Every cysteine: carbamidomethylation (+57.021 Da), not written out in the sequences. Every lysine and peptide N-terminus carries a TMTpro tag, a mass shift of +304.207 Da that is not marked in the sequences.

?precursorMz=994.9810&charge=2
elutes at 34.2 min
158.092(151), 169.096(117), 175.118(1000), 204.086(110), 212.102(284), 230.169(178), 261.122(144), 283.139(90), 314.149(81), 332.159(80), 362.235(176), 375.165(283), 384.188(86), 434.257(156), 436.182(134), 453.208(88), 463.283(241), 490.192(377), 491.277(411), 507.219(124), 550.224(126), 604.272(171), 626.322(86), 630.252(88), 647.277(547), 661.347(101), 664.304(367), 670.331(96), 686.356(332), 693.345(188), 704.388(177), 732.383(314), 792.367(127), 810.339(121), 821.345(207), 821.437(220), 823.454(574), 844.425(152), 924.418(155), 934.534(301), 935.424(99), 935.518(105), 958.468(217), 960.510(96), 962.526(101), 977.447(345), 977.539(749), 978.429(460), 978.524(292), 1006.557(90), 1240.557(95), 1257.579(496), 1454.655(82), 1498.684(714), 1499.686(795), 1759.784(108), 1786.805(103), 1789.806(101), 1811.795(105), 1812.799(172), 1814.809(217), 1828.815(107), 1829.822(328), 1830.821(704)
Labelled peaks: 175.118 [y1 +R]; 686.356 [y7]; 844.425 [y9 +GT]; 958.468 [y10 +N]; 1257.579 [y13 +P(+15.99)GE]; 1498.684 [y16 +P(+15.99)GA]; 362.235 [b1 +G]; 491.277 [b2 +E]; 661.347 [b4 +P(+15.99)G]; 732.383 [b5 +A]; 158.092 [y1-NH3]; 1240.557 [y13-NH3]; 463.283 [a2]; 704.388 [a5]; 283.139 [internal PGQ]; 384.188 [internal TPGQ]; 1499.686 [y16 isotope]
Rank 1: GEP(+15.99)GAP(+15.99)GENGTPGQTGAR - 40%
Observed mass: 1987.947 Da

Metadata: organism=Homo sapiens. Recorded for this sample: strain: IMR-90; material: lung fibroblast culture supernatant (secretome); method: TMT multiplexed, Orbitrap Fusion Lumos; extract: tryptic peptides. Peptides were generated by digestion with trypsin.